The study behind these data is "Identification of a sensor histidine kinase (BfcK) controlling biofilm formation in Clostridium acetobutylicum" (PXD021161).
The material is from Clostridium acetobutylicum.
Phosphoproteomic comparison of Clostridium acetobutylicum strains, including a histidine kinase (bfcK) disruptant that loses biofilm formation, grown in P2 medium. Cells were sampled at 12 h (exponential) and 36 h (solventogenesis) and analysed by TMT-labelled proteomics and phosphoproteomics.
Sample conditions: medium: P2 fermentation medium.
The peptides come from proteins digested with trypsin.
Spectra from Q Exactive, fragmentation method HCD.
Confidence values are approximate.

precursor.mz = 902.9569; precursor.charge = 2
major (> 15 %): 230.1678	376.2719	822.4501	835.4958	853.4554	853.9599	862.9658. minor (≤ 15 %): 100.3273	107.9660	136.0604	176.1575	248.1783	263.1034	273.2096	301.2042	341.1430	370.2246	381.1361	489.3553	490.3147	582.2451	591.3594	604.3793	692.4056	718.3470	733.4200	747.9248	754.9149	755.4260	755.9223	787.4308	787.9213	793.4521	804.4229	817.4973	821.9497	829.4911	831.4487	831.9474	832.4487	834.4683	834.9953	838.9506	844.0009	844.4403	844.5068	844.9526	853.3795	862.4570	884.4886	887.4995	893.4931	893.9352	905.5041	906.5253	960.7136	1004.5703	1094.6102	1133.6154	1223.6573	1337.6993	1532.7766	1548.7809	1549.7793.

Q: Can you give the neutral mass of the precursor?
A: Result 1803.899 Da; calc: (m/z − 1.00728) × 2.

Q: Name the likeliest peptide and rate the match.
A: {"(tmt)-AS(ph)NESTITTTNK(tmt)": 0.99}

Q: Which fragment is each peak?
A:
| m/z | ion |
|---|---|
| 230.17 | intact tag |
| 273.21 | a_1 |
| 301.20 | b_1 |
| 370.22 | b_2-H3PO4 |
| 376.27 | y_1 |
| 490.31 | y_2 |
| 582.25 | b_3 |
| 591.36 | y_3 |
| 692.41 | y_4 |
| 793.45 | y_5 |
| 853.96 | precursor-H3PO4^2 |
| 893.94 | precursor-H2O^2 |
| 1094.61 | y_8 |
| 1223.66 | y_9 |
| 1337.70 | y_10 |